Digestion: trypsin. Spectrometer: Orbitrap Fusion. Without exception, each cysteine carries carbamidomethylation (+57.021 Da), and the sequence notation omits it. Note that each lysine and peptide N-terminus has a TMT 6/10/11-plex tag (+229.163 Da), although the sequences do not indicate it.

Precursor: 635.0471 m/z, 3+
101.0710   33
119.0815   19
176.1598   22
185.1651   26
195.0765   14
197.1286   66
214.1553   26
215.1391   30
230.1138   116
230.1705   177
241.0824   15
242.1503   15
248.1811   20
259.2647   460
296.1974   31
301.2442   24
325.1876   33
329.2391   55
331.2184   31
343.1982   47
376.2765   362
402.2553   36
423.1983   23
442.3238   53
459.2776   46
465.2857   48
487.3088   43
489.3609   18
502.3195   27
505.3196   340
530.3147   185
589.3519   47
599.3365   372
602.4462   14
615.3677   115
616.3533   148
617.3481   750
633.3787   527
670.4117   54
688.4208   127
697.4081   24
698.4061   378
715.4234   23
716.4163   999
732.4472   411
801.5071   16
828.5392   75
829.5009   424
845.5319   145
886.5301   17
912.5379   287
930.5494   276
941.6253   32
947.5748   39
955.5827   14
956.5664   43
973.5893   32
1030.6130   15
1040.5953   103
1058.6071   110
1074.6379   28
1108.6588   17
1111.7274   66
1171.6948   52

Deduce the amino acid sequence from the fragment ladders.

From precursor m/z 635.0471 and charge 3+, the neutral mass comes to 1902.119 Da.

In the y series, reading runs from the C-terminus and begins at water plus a proton (19.018):
y1 376.2765: +357.2587 = K(+229.16)
y2 505.3196: +129.0431 = E
y3 633.3787: +128.0591 = Q
y4 732.4472: +99.0685 = V
y5 845.5319: +113.0847 = L/I
y6 973.5893: +128.0574 = Q
y7 1074.6379: +101.0486 = T
MH+ exceeds the last y ion by 828.49, corresponding to unidentified residues

b ladder from the N-terminus, baseline proton = 1.007:
b1 331.2184: +330.2111 = T with the terminal +229.16
b2 402.2553: +71.0369 = A
b3 459.2776: +57.0223 = G
b4 530.3147: +71.0371 = A
b5 617.3481: +87.0334 = S
b6 716.4163: +99.0682 = V
b7 829.5009: +113.0846 = L/I
b8 930.5494: +101.0485 = T
b9 1058.6071: +128.0577 = Q
b10 1171.6948: +113.0877 = L/I

The spectrum matches TAGASVLTQLVQEK, whose calculated mass is 1902.119 Da. The ladders do not distinguish L from I.

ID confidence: 99%
Explained peaks:
376.2765 y1
505.3196 y2
633.3787 y3
732.4472 y4
845.5319 y5
973.5893 y6
1074.6379 y7
331.2184 b1
402.2553 b2
459.2776 b3
530.3147 b4
617.3481 b5
716.4163 b6
829.5009 b7
930.5494 b8
1058.6071 b9
1171.6948 b10
487.3088 y2-18
615.3677 y3-18
616.3533 y3-17
715.4234 y4-17
955.5827 y6-18
956.5664 y6-17
599.3365 b5-18
698.4061 b6-18
912.5379 b8-18
1040.5953 b9-18
502.3195 a4
589.3519 a5
688.4208 a6
801.5071 a7
1030.6130 a9
197.1286 internal LT-18
214.1553 internal QL-28
215.1391 internal LT
230.1138 internal TQ
242.1503 internal QL
325.1876 internal LTQ-18
343.1982 internal LTQ
101.0710 immonium Q
230.1705 cleaved tag